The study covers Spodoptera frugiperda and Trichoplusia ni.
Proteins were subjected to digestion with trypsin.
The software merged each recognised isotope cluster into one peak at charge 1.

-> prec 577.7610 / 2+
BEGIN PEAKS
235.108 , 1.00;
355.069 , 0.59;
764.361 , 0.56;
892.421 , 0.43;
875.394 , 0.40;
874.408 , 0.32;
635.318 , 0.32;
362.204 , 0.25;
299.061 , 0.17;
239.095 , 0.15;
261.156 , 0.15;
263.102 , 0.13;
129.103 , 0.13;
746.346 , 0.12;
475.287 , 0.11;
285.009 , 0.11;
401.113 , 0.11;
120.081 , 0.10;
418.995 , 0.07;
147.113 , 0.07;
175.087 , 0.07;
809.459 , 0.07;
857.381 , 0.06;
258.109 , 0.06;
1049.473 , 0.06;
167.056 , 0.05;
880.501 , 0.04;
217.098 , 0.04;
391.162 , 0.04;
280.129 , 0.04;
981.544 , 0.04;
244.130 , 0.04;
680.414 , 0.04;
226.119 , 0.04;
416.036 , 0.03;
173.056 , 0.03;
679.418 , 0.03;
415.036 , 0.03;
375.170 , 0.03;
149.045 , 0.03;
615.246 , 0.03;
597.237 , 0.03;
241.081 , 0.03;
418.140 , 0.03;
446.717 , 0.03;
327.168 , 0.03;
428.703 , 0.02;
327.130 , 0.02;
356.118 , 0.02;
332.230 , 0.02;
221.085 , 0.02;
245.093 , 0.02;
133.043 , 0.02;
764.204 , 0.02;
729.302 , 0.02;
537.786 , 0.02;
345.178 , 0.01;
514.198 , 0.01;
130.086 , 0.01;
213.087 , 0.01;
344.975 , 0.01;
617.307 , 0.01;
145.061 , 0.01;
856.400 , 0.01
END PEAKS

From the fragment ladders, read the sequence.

Precursor m/z = 577.7610, charge = 2+, neutral mass = 1153.507 Da.

y ions, from the C-terminus, starting at water plus a proton (19.018):
y1 147.113: +128.095 = K
y2 261.156: +114.043 = N
y3 362.204: +101.048 = T
y4 475.287: +113.083 = L/I
y5 635.318: +160.031 = C(+57.02)
y6 764.361: +129.043 = E
y7 892.421: +128.060 = Q
Remainder from the last y ion to MH+: 262.09 = a mass that would fit D + F, or M + M

Beginning at a proton (1.007), read the b ions from the N-terminus:
b2 263.102: +262.095 = a mass that would fit D + F, or M + M
b3 391.162: +128.060 = Q

These singly charged ions give only part of the sequence: [262.095]QEC[Carbamidomethyl]LTNK. L stands for leucine or isoleucine, which have the same mass.

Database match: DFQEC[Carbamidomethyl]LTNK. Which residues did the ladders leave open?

DF accounts for the 262.095 gap (calc. 262.095).
The peptide's calculated mass is 1153.507 Da.

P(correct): 99%
Assigned peaks: 120.08: immonium F | 129.10: y(1)-H2O | 130.09: y(1)-NH3 | 133.04: immonium C(cam) | 147.11: y(1) | 235.11: a(2) | 244.13: y(2)-NH3 | 245.09: b(2)-H2O | 258.11: int. QE | 261.16: y(2) | 263.10: b(2) | 345.18: y(3)-NH3 | 362.20: y(3) | 375.17: int. C[Carbamidomethyl]LT | 391.16: b(3) | 418.14: int. QEC[Carbamidomethyl] | 446.72: y(7)++ | 475.29: y(4) | 617.31: y(5)-H2O | 635.32: y(5) | 746.35: y(6)-H2O | 764.36: y(6) | 874.41: y(7)-H2O | 875.39: y(7)-NH3 | 892.42: y(7)